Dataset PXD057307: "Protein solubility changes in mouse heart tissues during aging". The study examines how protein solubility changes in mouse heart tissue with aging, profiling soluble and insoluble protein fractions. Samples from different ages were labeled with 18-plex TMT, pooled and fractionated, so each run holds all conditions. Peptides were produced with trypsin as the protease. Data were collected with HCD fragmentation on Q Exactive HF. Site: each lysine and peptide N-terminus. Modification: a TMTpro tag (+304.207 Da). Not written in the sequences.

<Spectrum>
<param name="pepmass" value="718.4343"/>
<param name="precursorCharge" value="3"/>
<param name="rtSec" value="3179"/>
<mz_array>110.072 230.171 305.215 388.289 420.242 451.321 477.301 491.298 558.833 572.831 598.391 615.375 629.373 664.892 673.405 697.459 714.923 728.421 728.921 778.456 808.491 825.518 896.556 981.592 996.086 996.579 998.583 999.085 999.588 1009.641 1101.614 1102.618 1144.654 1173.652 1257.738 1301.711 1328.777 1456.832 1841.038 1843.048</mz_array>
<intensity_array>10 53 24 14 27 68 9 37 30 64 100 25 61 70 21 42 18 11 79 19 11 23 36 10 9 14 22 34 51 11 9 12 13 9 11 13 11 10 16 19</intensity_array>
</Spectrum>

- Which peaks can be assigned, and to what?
  451.32 -> y(1)+ +K | 598.39 -> y(2)+ +F | 697.46 -> y(3)+ +V | 825.52 -> y(4)+ +Q | 896.56 -> y(5)+ +A | 1009.64 -> y(6)+ +L | 420.24 -> b(1)+ +D | 981.59 -> b(3)+ +KE | 491.30 -> b(3)++ | 1144.65 -> b(4)+ +Y | 572.83 -> b(4)++ | 1257.74 -> b(5)+ +L | 629.37 -> b(5)++ | 1328.78 -> b(6)+ +A | 664.89 -> b(6)++ | 1456.83 -> b(7)+ +Q | 728.92 -> b(7)++ | 778.46 -> b(8)++ +V | 808.49 -> y(4)-NH3+ | 305.22 -> whole tag

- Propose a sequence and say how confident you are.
  DKEYLAQVFK
Est. probability: 99%

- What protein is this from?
  ATP synthase subunit s, mitochondrial (Dmac2l, Q9CRA7), residues 178 to 187.

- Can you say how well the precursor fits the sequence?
  The calculated m/z comes out at 718.4311, for an error of +4.5 ppm.

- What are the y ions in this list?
  y1, y2, y3, y4, y5 and y6.

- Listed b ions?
  b1, b3, b4, b5, b6, b7 and b8.